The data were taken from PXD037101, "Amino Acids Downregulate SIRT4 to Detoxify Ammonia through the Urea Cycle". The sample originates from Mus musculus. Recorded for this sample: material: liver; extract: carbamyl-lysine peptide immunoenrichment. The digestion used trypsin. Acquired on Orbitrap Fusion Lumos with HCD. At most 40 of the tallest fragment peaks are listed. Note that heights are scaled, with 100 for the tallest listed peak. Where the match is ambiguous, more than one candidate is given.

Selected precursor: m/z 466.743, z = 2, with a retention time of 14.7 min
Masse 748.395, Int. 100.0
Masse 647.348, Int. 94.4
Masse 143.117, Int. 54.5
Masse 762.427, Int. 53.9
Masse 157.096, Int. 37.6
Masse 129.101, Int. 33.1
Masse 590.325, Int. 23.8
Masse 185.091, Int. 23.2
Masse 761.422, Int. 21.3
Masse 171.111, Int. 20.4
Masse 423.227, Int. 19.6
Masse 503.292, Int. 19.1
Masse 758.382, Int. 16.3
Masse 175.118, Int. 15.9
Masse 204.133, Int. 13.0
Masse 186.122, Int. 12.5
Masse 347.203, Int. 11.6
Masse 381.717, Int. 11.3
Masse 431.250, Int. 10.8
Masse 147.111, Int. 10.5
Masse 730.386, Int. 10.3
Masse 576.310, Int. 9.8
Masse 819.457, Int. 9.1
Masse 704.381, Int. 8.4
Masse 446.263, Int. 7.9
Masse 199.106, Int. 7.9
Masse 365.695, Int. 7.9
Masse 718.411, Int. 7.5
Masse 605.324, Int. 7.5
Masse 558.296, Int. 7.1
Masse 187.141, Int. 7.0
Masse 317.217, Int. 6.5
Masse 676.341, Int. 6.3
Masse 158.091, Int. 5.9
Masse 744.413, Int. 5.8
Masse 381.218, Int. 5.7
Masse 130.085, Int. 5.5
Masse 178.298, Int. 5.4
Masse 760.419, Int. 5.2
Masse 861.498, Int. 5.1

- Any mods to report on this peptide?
  Nope.

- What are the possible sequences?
  - SPTGSGVTAR: 0.99

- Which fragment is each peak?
  748.40 y8; 647.35 y7; 157.10 a2; 590.33 y6; 185.09 b2; 171.11 int PT-CO; 423.23 y9++; 503.29 y5; 175.12 y1; 347.20 y3; 730.39 y8-H2O; 199.11 int PT; 365.70 y8-H2O++; 158.09 y1-NH3

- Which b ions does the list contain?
  b2.